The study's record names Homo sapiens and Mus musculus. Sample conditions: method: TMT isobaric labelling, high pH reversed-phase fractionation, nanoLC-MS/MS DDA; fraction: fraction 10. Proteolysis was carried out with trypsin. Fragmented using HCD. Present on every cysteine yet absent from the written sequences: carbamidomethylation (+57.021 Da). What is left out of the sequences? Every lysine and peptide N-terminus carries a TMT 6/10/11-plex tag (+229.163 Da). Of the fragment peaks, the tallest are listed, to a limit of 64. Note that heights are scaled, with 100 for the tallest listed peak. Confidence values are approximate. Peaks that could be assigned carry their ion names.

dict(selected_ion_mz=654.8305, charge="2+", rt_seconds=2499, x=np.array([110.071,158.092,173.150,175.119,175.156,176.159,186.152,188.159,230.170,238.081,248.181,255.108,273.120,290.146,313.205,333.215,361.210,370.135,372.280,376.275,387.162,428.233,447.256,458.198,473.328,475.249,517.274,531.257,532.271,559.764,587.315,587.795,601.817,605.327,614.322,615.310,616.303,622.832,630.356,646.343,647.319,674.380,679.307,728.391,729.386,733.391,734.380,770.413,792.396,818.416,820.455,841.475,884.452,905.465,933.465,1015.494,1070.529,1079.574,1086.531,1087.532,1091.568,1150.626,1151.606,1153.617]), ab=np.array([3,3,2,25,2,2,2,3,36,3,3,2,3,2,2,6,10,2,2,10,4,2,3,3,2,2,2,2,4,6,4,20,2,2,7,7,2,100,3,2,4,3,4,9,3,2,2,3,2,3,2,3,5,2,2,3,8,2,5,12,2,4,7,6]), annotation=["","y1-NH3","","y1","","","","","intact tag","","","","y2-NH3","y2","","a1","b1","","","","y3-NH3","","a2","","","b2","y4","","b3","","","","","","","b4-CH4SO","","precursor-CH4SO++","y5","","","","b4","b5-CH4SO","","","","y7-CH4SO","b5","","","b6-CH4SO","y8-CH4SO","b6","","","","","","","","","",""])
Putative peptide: MNGM(ox)LLNDR
Reliability: 99%
Other candidates: -
Mods: oxidation on M4; Formula: C50[13C]4H94N15[15N]O17S2; Monoisotopic mass: 1307.6529 Da; Mass error: -4.9 ppm; Bonds covered: 8 of 8; Order taken from the database: none